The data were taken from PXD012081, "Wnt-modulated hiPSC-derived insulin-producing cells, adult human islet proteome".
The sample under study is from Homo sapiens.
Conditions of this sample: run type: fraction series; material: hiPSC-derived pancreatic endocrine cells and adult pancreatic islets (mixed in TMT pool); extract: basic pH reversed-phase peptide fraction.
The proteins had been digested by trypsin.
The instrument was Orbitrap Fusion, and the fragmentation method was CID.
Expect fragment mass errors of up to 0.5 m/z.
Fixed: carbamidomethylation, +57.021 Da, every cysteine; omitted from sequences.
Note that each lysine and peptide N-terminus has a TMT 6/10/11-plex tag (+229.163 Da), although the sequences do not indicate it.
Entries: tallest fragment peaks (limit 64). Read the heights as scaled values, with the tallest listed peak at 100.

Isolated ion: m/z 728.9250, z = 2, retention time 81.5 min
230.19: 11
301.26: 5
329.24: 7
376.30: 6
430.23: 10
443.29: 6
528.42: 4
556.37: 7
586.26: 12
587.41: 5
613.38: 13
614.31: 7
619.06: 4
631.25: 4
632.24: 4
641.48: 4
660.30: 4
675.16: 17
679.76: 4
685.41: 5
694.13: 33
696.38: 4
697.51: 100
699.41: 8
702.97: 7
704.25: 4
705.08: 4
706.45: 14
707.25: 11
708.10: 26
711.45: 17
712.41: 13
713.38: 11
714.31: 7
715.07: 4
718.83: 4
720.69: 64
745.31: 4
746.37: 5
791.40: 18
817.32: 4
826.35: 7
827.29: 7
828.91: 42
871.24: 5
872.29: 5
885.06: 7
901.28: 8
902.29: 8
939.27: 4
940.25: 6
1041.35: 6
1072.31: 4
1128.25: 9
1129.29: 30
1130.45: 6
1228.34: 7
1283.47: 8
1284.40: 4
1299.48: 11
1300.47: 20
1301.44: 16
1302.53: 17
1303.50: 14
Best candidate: VGGLGVNLTGANR - very strong, 99%
Mods: only the fixed ones
Chemical formula: C59[13C]4H110N19[15N]O19
Matched intensity: 16%
Bond coverage: 6 of 12
Organism: Homo sapiens
Residues whose order the peaks leave open: L8-R13
Peak identities:
m/z 720.69: prec-NH3^2
m/z 613.38: b_5
m/z 901.28: y_9
m/z 556.37: b_4
m/z 329.24: b_1
m/z 443.29: b_3
m/z 301.26: a_1
m/z 745.31: y_7
m/z 528.42: a_4
m/z 631.25: y_6